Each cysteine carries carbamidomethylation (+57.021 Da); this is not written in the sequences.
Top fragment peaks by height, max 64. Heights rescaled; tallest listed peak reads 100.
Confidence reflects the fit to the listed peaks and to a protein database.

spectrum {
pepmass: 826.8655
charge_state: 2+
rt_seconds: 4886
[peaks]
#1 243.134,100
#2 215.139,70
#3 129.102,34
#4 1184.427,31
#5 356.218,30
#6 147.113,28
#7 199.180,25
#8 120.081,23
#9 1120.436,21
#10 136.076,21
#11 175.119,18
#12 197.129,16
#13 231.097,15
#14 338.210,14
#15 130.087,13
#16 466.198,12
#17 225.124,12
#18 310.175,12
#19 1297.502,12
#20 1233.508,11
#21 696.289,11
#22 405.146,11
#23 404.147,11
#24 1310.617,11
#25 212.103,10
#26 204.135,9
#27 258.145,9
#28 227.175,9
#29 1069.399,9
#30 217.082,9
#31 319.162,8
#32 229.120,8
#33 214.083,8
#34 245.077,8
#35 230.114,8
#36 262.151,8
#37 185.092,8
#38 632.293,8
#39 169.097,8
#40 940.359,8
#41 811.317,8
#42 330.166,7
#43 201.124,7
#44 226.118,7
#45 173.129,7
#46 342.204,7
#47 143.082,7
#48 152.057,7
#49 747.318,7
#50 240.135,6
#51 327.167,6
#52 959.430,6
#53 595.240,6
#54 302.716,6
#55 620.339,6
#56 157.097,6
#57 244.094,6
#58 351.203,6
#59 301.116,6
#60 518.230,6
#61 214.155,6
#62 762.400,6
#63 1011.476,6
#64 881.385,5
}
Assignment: ELLIDEEDTEM[Oxidation]DGK (0.99)
Modifications: oxidation on M11
Formula: C67H109N15O31S
Monoisotopic mass: 1651.7135 Da
Matched intensity: 65%
Backbone bonds with an ion: 12 of 13
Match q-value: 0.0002
Protein: Differentially expressed in FDCP 8 homolog (F20H11.1, O01738)
Precursor neutral mass: 1651.716 Da
Order not fixed by the main ion series: E1-L2
Assignments: b2 = 243.13 | a2 = 215.14 | y1-H2O = 129.10 | y10 = 1184.43 | b3 = 356.22 | y1 = 147.11 | int. LL-CO = 199.18 | y10-CH4SO = 1120.44 | int. TE = 231.10 | b3-H2O = 338.21 | y1-NH3 = 130.09 | y4 = 466.20 | b2-H2O = 225.12 | y11 = 1297.50 | y11-CH4SO = 1233.51 | y6 = 696.29 | y2 = 204.14 | int. LL = 227.18 | y9 = 1069.40 | int. DT = 217.08 | y3 = 319.16 | int. ID = 229.12 | int. DE = 245.08 | y6-CH4SO = 632.29 | y8 = 940.36 | y7 = 811.32 | int. ID-CO = 201.12 | int. LID = 342.20 | y7-CH4SO = 747.32 | y5 = 595.24

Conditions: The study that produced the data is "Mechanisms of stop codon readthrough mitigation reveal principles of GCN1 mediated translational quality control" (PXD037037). Organisms in this study: Caenorhabditis elegans and Homo sapiens. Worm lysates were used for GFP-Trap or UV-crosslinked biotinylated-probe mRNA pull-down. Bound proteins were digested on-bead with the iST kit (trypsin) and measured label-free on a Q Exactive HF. Digested with trypsin. Acquisition: HCD on Q Exactive HF.